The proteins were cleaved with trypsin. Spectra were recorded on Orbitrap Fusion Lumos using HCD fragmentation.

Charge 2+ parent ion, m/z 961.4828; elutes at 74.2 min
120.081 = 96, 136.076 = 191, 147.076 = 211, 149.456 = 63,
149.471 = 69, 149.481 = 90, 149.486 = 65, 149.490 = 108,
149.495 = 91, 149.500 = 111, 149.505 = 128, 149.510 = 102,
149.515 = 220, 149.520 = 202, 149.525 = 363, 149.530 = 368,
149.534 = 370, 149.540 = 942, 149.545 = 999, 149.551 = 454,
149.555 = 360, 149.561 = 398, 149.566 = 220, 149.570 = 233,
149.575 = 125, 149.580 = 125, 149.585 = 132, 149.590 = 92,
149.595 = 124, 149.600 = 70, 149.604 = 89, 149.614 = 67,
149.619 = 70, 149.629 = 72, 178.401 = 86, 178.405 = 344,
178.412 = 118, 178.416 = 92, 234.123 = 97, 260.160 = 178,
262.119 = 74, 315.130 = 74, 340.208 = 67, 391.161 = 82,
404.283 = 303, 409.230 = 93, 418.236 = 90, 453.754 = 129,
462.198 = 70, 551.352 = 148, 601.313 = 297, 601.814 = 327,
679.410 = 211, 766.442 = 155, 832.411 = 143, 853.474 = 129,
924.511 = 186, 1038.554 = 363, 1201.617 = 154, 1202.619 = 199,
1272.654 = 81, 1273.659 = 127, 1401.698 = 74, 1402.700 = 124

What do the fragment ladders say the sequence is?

The precursor, m/z 961.4828 with charge state 2+, has neutral mass 1920.951 Da.

b fragments, read from the N-terminus, starting with one proton (1.007):
b1 404.283: +403.276 = V with the terminal +304.21
b2 551.352: +147.069 = F
b3 679.410: +128.058 = Q
b4 766.442: +87.032 = S
b5 853.474: +87.032 = S
b6 924.511: +71.037 = A
b7 1038.554: +114.043 = N
b8 1201.617: +163.063 = Y
b9 1272.654: +71.037 = A
b10 1401.698: +129.044 = E
MH+ - H2O - last b ion: 502.25 = an unread stretch

So far the sequence reads [+304.2071]-VFQSSANYAE[502.25], with masses in place of the unread parts.

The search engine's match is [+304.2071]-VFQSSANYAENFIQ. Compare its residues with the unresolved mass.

502.25 Da is NFIQ, whose residues add up to 502.254.
Its calculated mass is 1920.954 Da, and the precursor gives 1920.951.

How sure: 99%
Identified fragments: 120.081 -> F immonium, 136.076 -> Y immonium, 147.076 -> y1, 260.160 -> y2, 315.130 -> AEN internal, 391.161 -> ENF internal, 404.283 -> b1, 462.198 -> AENF internal, 551.352 -> b2, 679.410 -> b3, 766.442 -> b4, 853.474 -> b5, 924.511 -> b6, 1038.554 -> b7, 1201.617 -> b8, 1202.619 -> b8 isotope, 1272.654 -> b9, 1273.659 -> b9 isotope, 1401.698 -> b10, 1402.700 -> b10 isotope